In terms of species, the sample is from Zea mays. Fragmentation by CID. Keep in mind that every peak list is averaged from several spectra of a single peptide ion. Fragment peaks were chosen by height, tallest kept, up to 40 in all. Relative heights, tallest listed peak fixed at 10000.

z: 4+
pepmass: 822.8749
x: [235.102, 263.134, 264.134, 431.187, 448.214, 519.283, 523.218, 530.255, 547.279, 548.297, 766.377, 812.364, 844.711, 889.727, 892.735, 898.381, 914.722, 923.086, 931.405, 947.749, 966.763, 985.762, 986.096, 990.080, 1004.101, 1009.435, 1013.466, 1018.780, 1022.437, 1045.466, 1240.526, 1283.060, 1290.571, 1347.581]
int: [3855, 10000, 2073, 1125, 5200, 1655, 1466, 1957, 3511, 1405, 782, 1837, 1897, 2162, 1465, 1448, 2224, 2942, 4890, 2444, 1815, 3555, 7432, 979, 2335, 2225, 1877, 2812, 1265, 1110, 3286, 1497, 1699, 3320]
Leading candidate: AYVNVNDYC(cam)WHQGISHWLNTHAVMEPF, 90%
Mods: carbamidomethylation on C9 | Chemical formula: C150H206N40O41S2 | Theoretical neutral mass: 3287.4706 Da | Backbone bonds with an ion: 9 of 26 | Stretches of unproven order: A1-Y2, N6-L18, T20-A22, M24-E25, P26-F27
Fragment matches: 235.102 (b2+), 263.134 (y2+), 264.134 (y2+ iso1), 431.187 (b4-NH3+), 448.214 (b4+), 519.283 (a5+), 523.218 (y4+), 530.255 (b5-NH3+), 547.279 (b5+), 812.364 (y7-H2O+), 889.727 (b22+++), 914.722 (y22+++), 931.405 (y8+), 947.749 (y23+++), 985.762 (y24+++), 986.096 (y24+++ iso1), 1009.435 (b25+++), 1018.780 (y25+++), 1045.466 (y9+)